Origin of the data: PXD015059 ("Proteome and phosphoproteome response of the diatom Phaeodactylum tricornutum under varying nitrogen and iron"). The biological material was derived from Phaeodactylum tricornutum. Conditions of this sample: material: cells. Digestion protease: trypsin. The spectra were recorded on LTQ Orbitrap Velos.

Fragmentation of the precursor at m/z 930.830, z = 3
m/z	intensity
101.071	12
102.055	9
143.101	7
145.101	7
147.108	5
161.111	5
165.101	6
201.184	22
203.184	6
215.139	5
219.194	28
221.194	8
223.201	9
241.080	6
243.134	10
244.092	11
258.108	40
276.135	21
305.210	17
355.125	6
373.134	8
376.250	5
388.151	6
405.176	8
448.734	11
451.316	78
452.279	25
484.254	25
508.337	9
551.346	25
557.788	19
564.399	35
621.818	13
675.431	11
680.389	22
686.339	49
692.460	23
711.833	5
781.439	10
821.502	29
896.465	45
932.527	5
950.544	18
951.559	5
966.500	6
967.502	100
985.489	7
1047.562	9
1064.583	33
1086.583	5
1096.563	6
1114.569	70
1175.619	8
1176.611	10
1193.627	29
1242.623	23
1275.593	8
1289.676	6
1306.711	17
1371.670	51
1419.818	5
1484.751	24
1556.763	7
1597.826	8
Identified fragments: 451.316 [y1 +K[iTRAQ8plex]], 564.399 [y2 +L], 692.460 [y3 +Q], 821.502 [y4 +E], 950.544 [y5 +E], 1064.583 [y6 +N], 1193.627 [y7 +E], 1306.711 [y8 +L], 452.279 [b1 +[iTRAQ8plex]-F], 551.346 [b2 +V], 680.389 [b3 +E], 781.439 [b4 +T], 896.465 [b5 +D], 967.502 [b6 +A], 1114.569 [b7 +F], 1242.623 [b8 +Q], 1371.670 [b9 +Q[Deamidated]], 1484.751 [b10 +L], 1597.826 [b11 +L], 675.431 [y3-NH3], 932.527 [y5-H2O], 1047.562 [y6-NH3], 1175.619 [y7-H2O], 1176.611 [y7-NH3], 1289.676 [y8-NH3], 1096.563 [b7-H2O], 215.139 [Q[Deamidated]L-CO internal], 243.134 [Q[Deamidated]L internal], 244.092 [EN internal], 258.108 [QQ[Deamidated] internal], 276.135 [FQ internal], 355.125 [ENE-H2O internal], 373.134 [ENE internal], 405.176 [FQQ[Deamidated] internal], 101.071 [imm. Q], 102.055 [imm. E], 305.210 [whole tag]
Interpretation: [iTRAQ8plex]-FVETDAFQQ[Deamidated]LLENEEQLK[iTRAQ8plex] (0.99)
PTMs: an iTRAQ 8-plex tag on the N-terminus, deamidation on Q9 and an iTRAQ 8-plex tag on K18
Calculated monoisotopic mass: 2789.4585 Da
Bond coverage: 17 of 17
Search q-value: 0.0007
Observed mass: 2789.468 Da
Order not fixed by the main ion series: none